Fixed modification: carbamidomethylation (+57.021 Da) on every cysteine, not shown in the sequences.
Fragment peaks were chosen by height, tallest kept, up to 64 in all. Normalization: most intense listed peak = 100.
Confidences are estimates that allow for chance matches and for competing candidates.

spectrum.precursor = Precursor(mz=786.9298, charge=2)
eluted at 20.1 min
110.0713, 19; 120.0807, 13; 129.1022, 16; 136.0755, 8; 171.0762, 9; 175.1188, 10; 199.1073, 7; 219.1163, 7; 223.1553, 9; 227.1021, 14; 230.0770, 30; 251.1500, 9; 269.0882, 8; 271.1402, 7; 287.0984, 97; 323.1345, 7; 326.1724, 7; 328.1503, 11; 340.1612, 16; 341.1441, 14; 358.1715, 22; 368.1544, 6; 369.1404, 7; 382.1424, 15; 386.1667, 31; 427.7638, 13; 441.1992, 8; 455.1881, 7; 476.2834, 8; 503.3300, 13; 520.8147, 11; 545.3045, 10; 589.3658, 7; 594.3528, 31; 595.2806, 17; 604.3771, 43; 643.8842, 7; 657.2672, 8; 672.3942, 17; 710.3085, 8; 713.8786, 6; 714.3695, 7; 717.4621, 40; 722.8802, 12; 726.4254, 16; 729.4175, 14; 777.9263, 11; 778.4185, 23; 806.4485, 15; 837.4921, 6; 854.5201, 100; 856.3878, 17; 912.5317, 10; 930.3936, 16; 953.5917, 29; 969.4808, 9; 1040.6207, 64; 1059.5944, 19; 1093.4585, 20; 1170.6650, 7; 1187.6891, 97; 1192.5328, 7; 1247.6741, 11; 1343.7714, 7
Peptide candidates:
  DNGVFSVHITSLRK, 99%
Mods: none
Molecular formula: C69H113N21O21
Mass error: +1.9 ppm
Share of listed intensity explained: 72%
Cleavages seen: 11 of 13
Marked peaks: y4 (503.3300), y5 +T (604.3771), y6 +I (717.4621), y7 +H (854.5201), y7++ (427.7638), y8 +V (953.5917), y9 +S (1040.6207), y9++ (520.8147), y10 +F (1187.6891), y10++ (594.3528), y11++ +V (643.8842), y12 +G (1343.7714), y12++ (672.3942), y13++ +N (729.4175), b2 +DN (230.0770), b3 +G (287.0984), b4 +V (386.1667), b8 (856.3878), b9 +I (969.4808), b13++ (713.8786), y1-H2O (129.1022), y7-NH3 (837.4921), y10-NH3 (1170.6650), b3-H2O (269.0882), b4-H2O (368.1544), b4-NH3 (369.1404), a4 (358.1715), parent-H2O++ (777.9263), parent-NH3++ (778.4185), int. HI-CO (223.1553), int. HI (251.1500), int. NGV (271.1402), imm(H) (110.0713), imm(F) (120.0807)

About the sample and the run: The proteins had been digested by trypsin. The instrument in this experiment was Orbitrap Exploris 480.